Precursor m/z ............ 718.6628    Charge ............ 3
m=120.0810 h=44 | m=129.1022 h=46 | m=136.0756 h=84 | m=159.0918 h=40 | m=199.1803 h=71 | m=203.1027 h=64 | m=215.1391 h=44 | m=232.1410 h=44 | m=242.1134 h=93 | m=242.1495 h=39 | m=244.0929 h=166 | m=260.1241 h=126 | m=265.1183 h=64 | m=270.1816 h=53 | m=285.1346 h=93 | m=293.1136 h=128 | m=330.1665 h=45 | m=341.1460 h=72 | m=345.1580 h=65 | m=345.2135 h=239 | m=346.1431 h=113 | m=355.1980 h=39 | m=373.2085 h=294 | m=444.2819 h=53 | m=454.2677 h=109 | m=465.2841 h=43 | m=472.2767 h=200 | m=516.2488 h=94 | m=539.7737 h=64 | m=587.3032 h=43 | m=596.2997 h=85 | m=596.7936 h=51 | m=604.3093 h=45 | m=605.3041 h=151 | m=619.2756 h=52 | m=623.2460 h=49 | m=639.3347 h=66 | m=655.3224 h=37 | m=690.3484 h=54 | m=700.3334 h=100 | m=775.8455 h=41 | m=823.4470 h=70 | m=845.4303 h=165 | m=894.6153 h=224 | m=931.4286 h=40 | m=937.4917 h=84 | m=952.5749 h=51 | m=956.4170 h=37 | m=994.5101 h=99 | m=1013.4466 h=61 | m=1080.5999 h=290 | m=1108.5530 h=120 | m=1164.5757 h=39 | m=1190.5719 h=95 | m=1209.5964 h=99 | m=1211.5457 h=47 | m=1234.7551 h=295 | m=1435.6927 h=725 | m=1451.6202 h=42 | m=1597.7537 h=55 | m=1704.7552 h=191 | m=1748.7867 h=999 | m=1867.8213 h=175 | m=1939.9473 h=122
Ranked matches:
1) EYIPTVFDNYSAQSAVDGR + a sodium ion in place of a proton (+21.982 Da) (site open) | 0.30
Peak labels: 120.0810 (imm F); 136.0756 (imm Y); 232.1410 (y2+); 265.1183 (a2+); 293.1136 (b2+); 775.8455 (y14++); 1451.6202 (y13+); 1748.7867 (y16+)

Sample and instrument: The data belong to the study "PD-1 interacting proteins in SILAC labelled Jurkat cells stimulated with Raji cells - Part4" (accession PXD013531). Sample organism: Homo sapiens. The sample was digested using trypsin. For these measurements the instrument was Orbitrap Fusion Lumos. Multiply charged fragments may be listed at their singly charged m/z, since the data were charge-deconvoluted.